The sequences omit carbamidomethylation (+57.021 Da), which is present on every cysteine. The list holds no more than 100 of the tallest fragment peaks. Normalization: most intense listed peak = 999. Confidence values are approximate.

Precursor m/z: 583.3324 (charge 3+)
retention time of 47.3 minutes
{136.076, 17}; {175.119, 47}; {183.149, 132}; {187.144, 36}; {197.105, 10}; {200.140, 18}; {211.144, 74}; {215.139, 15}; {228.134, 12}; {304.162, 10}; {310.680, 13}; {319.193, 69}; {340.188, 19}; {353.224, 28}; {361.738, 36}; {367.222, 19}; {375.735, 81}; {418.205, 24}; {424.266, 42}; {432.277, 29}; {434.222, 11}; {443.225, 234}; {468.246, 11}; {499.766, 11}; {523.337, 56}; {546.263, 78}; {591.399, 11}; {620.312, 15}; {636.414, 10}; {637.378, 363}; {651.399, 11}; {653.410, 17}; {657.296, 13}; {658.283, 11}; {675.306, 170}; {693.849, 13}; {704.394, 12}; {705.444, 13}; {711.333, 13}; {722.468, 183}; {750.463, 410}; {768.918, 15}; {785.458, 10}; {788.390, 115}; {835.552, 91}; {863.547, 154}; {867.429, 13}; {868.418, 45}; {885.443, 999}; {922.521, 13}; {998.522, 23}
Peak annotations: 175.12 (y1) | 183.15 (internal PI-CO) | 197.11 (b2-NH3) | 200.14 (internal NL-CO) | 211.14 (internal PI) | 228.13 (internal NL) | 304.16 (y2) | 310.68 (b6-NH3²⁺) | 319.19 (b6²⁺) | 340.19 (internal PLE) | 367.22 (b7-NH3²⁺) | 375.74 (b7²⁺) | 418.21 (y3) | 424.27 (b4) | 432.28 (b8²⁺) | 434.22 (y7-H2O²⁺) | 443.23 (y7²⁺) | 468.25 (internal PLEQ) | 499.77 (y8²⁺) | 523.34 (b5) | 546.26 (y4) | 637.38 (b6) | 657.30 (y5-H2O) | 658.28 (y5-NH3) | 675.31 (y5) | 711.33 (internal PLEQNE) | 722.47 (a7) | 750.46 (b7) | 788.39 (y6) | 835.55 (a8) | 863.55 (b8) | 867.43 (y7-H2O) | 868.42 (y7-NH3) | 885.44 (y7) | 998.52 (y8)
Putative peptide: GRPIVNLLPLEQNER (0.99)
Mods: none
Precursor error: +0.7 ppm
Cleavages seen: 11 of 14
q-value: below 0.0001
Taxon: Photorhabdus laumondii
Precursor neutral mass: 1746.975 Da

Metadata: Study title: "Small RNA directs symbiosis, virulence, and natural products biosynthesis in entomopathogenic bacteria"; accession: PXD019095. Origin (species): Photorhabdus laumondii. The protease used was trypsin. Instrument used: Q Exactive.